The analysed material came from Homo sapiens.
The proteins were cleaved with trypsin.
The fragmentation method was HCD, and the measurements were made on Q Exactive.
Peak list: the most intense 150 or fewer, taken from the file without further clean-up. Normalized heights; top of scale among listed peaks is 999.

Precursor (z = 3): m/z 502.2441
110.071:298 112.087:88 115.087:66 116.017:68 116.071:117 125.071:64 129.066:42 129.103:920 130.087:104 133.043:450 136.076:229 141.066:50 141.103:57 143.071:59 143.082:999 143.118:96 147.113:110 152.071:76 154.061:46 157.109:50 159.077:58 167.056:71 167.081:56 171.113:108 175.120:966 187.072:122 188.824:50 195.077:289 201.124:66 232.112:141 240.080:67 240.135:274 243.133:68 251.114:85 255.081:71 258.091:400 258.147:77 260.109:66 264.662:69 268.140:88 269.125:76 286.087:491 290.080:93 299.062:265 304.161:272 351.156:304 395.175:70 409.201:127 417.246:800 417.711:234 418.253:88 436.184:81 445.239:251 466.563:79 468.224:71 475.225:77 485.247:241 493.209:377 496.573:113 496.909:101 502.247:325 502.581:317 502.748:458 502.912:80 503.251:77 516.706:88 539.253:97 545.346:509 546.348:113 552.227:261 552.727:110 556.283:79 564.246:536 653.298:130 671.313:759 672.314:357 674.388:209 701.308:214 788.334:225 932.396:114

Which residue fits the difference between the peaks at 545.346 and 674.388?
Gap: 129.042 | Match: glutamate (E) | Residue mass: 129.043

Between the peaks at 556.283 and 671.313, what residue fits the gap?
That is a gap of 115.030, so it matches aspartate (D) (residue mass 115.027).

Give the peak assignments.
175.120 is y1 +R, 304.161 is y2 +E, 417.246 is y3 +L, 545.346 is y4 +K, 674.388 is y5 +E, 417.711 is y6++ +C(cam), 475.225 is y7++ +D, 485.247 is b4, 556.283 is b5 +A, 671.313 is b6 +D, 157.109 is y1-H2O, 264.662 is y4-NH3++, 409.201 is y6-NH3++, 268.140 is b2-NH3, 468.224 is b4-NH3, 539.253 is b5-NH3, 653.298 is b6-H2O, 496.573 is precursor-NH3+++, 502.247 is precursor+++, 112.087 is imm(R-NH3), 133.043 is imm(C(cam)), 418.253 is y3 isotope, 496.909 is precursor-NH3+++ isotope, 502.581 is precursor+++ isotope, 502.912 is precursor+++ 2nd isotope, 503.251 is precursor+++ 3rd isotope, 546.348 is y4 isotope, 672.314 is b6 isotope

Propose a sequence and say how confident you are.
QRAEADC(cam)EKLER (prob. 99%)